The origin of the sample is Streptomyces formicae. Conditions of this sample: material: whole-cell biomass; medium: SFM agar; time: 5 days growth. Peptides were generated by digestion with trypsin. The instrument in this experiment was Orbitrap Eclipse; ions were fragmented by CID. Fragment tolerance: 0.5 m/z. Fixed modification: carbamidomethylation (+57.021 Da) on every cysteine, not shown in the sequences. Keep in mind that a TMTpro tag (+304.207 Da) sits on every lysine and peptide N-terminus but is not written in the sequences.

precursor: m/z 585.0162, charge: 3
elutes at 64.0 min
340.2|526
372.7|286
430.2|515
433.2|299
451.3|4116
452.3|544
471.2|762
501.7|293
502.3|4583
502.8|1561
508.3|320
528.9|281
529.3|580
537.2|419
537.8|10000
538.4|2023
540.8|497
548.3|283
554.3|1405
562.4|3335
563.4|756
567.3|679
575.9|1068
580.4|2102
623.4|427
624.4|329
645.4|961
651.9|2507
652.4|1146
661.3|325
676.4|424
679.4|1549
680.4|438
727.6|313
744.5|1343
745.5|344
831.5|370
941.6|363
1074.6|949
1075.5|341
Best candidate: QLVVSDGAVEK, 0.99
Modified residues: only the fixed ones
Chemical formula: C65[13C]14H135N15[15N]4O24
Precursor error: -0.6 ppm
Backbone bonds with an ion: 7 of 10
Precursor neutral mass: 1752.027 Da
Stretches of unproven order: Q1-V3, D6-G7
What each peak is: 340.2 = y3++ | 451.3 = y1 | 452.3 = y1 M+1 | 502.3 = b7++ | 528.9 = b8-H2O++ | 537.8 = b8++ | 562.4 = y2-H2O | 580.4 = y2 | 645.4 = b3 | 651.9 = b10++ or y10-H2O++ | 679.4 = y3 | 680.4 = y3 M+1 | 744.5 = b4 | 745.5 = b4 M+1 | 831.5 = b5 | 1074.6 = b8 | 1075.5 = b8 M+1